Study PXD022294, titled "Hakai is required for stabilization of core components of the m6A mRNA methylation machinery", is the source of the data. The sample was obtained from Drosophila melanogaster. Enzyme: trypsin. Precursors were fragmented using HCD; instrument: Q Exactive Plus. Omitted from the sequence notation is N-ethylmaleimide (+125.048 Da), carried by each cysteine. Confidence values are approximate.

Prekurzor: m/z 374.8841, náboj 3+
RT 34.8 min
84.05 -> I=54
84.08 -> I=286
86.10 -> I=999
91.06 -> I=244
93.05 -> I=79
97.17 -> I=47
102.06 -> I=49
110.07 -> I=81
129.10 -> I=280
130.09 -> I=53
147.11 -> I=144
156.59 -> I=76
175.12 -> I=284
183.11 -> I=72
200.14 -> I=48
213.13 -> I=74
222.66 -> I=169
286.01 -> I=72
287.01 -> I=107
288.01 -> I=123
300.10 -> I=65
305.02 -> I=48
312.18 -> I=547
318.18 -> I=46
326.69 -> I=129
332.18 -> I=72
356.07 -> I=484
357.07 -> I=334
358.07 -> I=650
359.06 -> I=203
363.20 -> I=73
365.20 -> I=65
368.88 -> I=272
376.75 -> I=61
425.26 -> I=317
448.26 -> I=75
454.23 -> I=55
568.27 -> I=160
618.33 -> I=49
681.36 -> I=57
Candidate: QVKDNLIHR
Confidence: 99%
Mods: none
Elemental formula: C48H83N17O14
Bond coverage: 4 of 8
Observed mass: 1121.630 Da
Identified fragments: 86.10 imm. L/I, 312.18 y2, 425.26 y3, 84.08 imm. K-NH3, 175.12 y1, 368.88 prec-H2O+++, 568.27 b5-NH3, 110.07 imm. H, 156.59 y2++, 448.26 y7++, 213.13 y3++, 681.36 b6-NH3, 454.23 b4-NH3, 84.05 imm. Q-NH3, 200.14 a2